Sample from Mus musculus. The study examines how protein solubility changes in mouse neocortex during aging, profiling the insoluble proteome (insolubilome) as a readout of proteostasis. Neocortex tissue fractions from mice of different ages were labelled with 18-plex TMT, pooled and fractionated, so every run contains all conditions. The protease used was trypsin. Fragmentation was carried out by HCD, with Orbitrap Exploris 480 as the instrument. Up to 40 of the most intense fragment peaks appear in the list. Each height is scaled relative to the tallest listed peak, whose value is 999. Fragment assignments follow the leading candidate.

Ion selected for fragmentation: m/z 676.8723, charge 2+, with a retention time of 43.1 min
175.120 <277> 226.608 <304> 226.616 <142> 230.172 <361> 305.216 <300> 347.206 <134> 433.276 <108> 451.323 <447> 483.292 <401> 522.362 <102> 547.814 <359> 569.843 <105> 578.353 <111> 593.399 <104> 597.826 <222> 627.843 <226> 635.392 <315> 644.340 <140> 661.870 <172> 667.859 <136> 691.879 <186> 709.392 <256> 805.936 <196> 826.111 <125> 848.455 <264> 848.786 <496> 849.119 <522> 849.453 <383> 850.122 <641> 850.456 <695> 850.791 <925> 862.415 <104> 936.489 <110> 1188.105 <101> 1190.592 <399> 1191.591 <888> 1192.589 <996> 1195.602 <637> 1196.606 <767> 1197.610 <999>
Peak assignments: 175.120 y(1)+; 305.216 cleaved tag; 347.206 y(3)+; 578.353 b(3)+; 644.340 y(6)+; 667.859 prec-H2O++; 709.392 b(4)+; 862.415 y(8)+
Assignment: [TMTpro]-SVSMPAETAR
Match confidence: 90%
Mods: a TMTpro tag on the N-terminus
Elemental formula: C50[13C]7H98N14[15N]2O19S
Intensity explained: 10%
Bond coverage: 5 of 9
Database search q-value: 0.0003
Protein match: Inactive rhomboid protein 1 (Rhbdf1, Q6PIX5)
Location: 49-58
Organism: Mus musculus
Order not shown by the fragments: S1-V2, P5-E7, T8-A9